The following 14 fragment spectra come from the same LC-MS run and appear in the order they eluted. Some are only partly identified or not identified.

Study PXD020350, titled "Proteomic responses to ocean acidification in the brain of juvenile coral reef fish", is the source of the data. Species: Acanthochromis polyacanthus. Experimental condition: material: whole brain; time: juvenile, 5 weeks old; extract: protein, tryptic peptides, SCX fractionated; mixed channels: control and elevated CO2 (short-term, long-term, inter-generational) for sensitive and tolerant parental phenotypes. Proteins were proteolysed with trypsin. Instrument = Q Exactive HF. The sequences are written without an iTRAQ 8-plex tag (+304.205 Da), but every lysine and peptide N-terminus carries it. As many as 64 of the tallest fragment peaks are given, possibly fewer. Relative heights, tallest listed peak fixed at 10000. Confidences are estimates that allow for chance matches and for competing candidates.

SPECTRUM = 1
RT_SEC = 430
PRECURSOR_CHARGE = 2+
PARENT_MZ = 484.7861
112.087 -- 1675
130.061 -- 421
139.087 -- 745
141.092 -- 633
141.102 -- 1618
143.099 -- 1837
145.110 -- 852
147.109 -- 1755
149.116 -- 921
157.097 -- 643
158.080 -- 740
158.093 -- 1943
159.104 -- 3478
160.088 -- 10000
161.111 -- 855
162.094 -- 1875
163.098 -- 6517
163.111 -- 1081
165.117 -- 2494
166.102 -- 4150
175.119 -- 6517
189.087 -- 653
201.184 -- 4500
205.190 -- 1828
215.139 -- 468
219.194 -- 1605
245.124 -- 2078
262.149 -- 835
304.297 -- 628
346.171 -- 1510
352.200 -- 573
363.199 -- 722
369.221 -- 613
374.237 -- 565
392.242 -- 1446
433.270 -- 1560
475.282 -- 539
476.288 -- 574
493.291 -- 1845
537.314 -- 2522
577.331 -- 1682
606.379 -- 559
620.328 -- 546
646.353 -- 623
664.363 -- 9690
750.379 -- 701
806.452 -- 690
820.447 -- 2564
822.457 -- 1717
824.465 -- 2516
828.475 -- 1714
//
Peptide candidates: no confident match
Measured neutral mass: 967.558 Da

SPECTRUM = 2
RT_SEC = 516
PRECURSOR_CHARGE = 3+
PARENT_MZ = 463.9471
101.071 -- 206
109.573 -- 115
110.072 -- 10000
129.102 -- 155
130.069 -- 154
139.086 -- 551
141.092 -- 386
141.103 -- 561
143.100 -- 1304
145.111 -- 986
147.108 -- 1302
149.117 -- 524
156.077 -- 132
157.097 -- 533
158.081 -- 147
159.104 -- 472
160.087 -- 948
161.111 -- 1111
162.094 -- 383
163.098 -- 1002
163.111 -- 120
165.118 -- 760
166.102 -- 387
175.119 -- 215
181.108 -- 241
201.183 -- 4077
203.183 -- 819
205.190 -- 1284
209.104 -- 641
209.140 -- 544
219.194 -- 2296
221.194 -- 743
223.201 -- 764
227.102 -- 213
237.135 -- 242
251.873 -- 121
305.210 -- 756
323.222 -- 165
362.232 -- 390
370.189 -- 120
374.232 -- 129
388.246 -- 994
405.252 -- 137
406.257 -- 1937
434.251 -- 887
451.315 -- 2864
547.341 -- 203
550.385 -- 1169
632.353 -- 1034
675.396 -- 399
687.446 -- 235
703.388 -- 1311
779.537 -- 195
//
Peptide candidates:
* TPEAHVK (0.75)
Measured neutral mass: 1388.819 Da
Ions assigned:
110.072: immonium H
305.210: cleaved tag
406.257: b1
451.315: y1
550.385: y2
632.353: b3
675.396: a4
687.446: y3
703.388: b4

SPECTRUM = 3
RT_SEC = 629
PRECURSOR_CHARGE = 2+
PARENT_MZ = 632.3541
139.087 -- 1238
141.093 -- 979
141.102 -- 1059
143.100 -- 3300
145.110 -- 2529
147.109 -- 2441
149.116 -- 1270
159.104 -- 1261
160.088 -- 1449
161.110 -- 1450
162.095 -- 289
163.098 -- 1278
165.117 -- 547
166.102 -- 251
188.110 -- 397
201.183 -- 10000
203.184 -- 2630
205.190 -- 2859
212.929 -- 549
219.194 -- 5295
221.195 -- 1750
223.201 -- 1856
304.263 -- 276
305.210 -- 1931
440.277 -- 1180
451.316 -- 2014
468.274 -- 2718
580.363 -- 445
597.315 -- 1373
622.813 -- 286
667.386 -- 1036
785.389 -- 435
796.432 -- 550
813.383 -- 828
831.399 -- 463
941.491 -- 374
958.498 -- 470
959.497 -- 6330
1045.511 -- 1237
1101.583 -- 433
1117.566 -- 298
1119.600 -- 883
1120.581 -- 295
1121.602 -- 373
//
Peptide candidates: none found
Measured neutral mass: 1262.694 Da

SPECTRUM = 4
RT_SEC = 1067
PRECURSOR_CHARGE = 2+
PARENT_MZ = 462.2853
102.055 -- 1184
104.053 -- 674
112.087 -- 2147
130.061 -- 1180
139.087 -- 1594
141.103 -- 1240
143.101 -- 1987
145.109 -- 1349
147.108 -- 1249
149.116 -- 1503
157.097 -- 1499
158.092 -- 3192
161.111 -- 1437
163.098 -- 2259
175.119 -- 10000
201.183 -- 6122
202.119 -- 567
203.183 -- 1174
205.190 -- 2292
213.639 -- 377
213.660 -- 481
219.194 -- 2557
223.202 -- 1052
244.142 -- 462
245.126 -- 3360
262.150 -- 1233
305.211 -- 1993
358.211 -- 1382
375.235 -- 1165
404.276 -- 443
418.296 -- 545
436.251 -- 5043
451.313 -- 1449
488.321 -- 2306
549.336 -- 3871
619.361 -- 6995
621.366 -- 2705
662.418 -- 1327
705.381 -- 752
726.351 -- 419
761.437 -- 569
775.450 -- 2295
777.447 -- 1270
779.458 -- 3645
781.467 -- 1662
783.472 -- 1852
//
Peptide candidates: no peptide assigned
Measured neutral mass: 922.556 Da

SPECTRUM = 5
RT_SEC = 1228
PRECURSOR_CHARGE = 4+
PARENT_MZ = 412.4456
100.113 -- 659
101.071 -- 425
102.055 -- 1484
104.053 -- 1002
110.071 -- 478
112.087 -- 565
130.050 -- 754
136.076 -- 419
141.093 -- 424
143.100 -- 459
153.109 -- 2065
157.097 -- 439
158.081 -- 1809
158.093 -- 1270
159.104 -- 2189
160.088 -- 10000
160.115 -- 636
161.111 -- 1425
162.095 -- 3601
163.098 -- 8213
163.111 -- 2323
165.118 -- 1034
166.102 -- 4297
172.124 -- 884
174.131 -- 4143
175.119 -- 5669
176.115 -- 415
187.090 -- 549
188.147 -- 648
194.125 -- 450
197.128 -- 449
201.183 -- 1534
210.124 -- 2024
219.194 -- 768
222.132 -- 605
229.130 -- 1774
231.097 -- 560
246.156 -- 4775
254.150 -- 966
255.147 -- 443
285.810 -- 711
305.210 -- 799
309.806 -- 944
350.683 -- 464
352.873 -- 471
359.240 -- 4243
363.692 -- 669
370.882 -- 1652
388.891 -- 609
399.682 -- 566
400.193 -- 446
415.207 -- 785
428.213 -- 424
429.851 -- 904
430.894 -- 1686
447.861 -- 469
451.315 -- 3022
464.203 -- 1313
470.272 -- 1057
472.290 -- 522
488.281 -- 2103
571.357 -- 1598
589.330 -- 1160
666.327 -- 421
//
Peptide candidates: no confident match
Measured neutral mass: 1645.753 Da

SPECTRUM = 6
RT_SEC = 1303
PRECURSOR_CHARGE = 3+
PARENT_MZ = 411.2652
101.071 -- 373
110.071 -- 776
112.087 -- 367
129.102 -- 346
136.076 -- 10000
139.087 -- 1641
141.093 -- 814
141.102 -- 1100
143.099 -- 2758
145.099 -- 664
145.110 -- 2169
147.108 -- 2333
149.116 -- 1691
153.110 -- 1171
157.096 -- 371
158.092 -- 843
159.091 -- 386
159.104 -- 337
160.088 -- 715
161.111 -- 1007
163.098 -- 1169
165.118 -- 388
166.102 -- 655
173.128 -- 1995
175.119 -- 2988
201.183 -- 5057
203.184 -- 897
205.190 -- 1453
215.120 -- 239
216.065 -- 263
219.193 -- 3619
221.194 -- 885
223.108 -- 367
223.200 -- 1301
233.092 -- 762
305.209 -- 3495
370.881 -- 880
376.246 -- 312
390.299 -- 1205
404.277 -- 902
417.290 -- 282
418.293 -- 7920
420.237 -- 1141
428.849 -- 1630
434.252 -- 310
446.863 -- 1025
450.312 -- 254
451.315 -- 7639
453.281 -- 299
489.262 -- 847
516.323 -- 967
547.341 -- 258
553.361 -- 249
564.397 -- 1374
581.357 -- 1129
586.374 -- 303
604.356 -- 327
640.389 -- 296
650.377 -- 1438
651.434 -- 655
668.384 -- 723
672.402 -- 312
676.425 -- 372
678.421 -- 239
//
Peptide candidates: not identified
Measured neutral mass: 1230.774 Da

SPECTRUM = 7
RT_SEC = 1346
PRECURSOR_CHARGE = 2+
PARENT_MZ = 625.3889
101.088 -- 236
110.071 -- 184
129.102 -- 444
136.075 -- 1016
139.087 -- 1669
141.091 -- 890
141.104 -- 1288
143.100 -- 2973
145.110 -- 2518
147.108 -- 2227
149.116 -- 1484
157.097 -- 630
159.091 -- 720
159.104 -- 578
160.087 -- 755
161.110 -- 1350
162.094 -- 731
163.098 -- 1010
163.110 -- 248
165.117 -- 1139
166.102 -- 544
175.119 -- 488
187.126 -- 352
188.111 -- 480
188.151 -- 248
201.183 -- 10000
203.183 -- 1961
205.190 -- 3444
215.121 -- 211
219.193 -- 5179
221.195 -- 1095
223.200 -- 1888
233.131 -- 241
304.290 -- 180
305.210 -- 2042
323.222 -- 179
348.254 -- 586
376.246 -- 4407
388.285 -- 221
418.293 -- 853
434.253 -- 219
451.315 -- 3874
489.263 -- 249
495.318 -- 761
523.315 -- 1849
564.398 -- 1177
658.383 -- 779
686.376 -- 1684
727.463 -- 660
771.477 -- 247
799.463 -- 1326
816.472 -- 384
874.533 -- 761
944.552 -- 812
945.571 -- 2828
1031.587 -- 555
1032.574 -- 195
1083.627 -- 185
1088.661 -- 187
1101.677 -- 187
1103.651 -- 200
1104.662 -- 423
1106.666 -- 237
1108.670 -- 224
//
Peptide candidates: unidentified
Measured neutral mass: 1248.763 Da

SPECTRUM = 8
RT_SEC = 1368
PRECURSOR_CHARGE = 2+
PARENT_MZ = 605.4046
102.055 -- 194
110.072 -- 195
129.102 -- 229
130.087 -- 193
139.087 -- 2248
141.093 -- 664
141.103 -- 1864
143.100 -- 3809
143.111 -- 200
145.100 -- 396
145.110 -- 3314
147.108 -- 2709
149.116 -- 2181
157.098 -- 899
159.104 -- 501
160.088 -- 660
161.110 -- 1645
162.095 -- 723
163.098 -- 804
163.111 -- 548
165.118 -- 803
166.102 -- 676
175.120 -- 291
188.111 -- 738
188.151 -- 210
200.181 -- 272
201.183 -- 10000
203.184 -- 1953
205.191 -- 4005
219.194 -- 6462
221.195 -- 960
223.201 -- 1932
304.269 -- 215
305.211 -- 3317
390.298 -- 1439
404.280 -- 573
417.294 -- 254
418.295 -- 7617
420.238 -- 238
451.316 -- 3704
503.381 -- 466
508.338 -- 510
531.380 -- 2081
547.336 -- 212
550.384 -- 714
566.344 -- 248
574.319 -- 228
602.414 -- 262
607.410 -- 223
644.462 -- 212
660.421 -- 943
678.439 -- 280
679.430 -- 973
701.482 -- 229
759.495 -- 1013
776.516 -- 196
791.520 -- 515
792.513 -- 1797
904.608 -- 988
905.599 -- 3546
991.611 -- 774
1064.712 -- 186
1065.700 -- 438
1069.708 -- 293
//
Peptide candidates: no peptide assigned
Measured neutral mass: 1208.795 Da

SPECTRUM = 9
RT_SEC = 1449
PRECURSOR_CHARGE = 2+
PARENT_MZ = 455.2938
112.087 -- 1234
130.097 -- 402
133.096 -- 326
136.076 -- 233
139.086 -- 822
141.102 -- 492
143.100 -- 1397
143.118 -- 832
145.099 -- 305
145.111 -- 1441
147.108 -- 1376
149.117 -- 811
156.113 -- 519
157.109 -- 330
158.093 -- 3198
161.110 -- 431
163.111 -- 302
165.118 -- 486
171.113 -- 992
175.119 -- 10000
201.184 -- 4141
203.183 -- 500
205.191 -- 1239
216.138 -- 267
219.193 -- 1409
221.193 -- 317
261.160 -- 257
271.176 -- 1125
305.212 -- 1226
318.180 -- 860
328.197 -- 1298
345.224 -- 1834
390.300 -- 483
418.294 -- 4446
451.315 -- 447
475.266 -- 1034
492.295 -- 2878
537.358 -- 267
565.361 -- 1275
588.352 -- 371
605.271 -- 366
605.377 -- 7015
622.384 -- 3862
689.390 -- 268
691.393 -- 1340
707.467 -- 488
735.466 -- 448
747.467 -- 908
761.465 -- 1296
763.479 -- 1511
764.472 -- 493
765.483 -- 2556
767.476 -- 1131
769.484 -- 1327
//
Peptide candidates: no peptide assigned
Measured neutral mass: 908.573 Da

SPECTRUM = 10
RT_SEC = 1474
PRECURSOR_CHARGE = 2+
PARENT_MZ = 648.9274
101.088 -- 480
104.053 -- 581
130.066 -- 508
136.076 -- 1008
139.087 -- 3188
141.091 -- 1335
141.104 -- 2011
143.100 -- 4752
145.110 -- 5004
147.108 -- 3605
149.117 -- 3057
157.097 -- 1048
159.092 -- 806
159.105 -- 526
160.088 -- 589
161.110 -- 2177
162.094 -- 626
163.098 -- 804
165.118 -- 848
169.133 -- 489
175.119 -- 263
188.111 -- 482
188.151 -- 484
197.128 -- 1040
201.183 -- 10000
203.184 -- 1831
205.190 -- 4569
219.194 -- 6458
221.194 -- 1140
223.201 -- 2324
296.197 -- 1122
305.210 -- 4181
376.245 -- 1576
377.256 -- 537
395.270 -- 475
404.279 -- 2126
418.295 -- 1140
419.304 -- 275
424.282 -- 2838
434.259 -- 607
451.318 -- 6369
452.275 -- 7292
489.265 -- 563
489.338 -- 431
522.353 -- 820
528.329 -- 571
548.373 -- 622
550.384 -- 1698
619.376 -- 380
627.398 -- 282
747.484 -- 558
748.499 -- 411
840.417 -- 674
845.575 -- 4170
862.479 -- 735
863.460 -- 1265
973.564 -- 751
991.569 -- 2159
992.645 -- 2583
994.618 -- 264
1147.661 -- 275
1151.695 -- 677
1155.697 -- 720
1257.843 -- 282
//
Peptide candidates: not identified
Measured neutral mass: 1295.840 Da

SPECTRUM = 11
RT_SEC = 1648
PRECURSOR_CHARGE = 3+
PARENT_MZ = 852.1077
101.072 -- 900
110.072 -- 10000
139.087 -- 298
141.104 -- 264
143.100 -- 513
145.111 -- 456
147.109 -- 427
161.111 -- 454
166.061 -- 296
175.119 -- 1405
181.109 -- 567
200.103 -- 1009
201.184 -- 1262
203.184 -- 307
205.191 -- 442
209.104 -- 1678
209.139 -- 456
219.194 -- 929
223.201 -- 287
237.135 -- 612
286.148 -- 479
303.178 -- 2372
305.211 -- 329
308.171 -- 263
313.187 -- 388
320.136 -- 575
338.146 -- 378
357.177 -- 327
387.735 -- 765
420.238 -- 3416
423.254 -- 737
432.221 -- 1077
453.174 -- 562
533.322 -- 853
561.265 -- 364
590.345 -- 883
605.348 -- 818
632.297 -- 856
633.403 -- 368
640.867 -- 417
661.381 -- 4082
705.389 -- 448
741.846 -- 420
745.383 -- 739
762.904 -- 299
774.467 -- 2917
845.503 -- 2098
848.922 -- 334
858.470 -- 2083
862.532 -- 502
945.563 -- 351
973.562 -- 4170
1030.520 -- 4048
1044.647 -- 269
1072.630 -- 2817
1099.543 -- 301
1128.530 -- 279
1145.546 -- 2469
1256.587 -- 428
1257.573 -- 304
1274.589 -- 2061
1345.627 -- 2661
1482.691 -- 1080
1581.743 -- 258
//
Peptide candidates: none found
Measured neutral mass: 2553.301 Da

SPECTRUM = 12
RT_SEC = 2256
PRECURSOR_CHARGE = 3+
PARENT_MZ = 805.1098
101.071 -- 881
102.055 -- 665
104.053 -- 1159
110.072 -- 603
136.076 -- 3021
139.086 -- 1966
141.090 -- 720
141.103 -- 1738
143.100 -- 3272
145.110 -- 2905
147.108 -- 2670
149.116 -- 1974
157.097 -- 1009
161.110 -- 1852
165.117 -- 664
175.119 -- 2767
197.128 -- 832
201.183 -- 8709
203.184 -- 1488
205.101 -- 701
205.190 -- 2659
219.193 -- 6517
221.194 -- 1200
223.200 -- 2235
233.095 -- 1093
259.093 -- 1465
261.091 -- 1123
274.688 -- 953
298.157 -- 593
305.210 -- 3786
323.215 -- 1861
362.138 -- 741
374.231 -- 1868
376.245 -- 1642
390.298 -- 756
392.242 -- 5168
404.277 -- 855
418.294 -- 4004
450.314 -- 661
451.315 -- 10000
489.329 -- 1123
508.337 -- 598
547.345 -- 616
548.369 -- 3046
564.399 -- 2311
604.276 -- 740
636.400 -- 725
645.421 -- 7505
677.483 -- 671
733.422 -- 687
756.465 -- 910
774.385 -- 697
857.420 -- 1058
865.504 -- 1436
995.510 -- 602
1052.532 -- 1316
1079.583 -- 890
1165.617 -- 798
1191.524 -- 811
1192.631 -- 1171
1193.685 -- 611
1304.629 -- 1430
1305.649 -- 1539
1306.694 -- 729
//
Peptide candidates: none found
Measured neutral mass: 2412.308 Da

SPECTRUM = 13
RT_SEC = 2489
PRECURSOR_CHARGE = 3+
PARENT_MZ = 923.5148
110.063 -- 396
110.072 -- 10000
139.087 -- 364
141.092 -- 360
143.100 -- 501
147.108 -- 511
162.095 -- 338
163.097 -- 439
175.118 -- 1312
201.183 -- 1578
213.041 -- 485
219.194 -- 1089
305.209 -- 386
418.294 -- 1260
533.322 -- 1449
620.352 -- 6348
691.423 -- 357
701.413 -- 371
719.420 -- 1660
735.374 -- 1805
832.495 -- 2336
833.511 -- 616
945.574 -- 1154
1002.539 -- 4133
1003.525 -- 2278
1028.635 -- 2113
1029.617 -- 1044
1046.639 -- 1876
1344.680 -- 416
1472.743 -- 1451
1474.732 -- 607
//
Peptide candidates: no peptide assigned
Measured neutral mass: 2767.523 Da

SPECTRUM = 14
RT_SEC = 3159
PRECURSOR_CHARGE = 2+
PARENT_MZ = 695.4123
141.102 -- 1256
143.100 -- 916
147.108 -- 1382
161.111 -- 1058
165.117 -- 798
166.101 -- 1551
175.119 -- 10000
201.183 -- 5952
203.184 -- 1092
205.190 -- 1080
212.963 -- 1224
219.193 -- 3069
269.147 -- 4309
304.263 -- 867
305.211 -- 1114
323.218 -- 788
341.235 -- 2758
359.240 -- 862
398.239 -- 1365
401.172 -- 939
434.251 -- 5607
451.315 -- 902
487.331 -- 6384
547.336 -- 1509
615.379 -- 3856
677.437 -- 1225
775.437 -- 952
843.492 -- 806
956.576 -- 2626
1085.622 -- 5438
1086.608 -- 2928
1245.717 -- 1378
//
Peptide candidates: none found
Measured neutral mass: 1388.810 Da